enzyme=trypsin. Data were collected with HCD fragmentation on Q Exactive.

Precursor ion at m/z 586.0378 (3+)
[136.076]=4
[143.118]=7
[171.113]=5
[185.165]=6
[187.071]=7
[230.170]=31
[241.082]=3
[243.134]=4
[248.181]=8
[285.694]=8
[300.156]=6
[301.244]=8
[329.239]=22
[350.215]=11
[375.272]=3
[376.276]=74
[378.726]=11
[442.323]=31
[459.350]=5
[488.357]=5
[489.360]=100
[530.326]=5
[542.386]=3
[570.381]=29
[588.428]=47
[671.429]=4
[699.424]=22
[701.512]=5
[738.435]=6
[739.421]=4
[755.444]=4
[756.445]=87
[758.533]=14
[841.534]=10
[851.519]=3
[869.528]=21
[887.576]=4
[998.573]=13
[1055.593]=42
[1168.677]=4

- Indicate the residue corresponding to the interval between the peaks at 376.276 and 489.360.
  The gap amounts to 113.084; the matching residue is leucine or isoleucine (L/I) at residue mass 113.084.

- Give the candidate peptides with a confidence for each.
  1. [TMT6plex]-VIQEGLEGLVLK[TMT6plex] (99%)

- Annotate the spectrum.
  int GL-CO: 143.118
int GL: 171.113
int EG: 187.071
tag ion: 230.170
int LE: 243.134
int EGL: 300.156
a1: 301.244
b1: 329.239
y1: 376.276
b2: 442.323
y2: 489.360
a3: 542.386
b3: 570.381
y3: 588.428
a4: 671.429
b4: 699.424
y4: 701.512
b5-H2O: 738.435
b5-NH3: 739.421
b5: 756.445
y5: 758.533
a6: 841.534
b6-H2O: 851.519
b6: 869.528
y6: 887.576
b7: 998.573
b8: 1055.593
b9: 1168.677

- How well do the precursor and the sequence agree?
  Error in ppm: +0.2 (calculated m/z 586.0377).

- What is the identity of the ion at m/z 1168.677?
  The peak at m/z 1168.677 belongs to b9, i.e. the first 9 residues (VIQEGLEGL), charge 1+.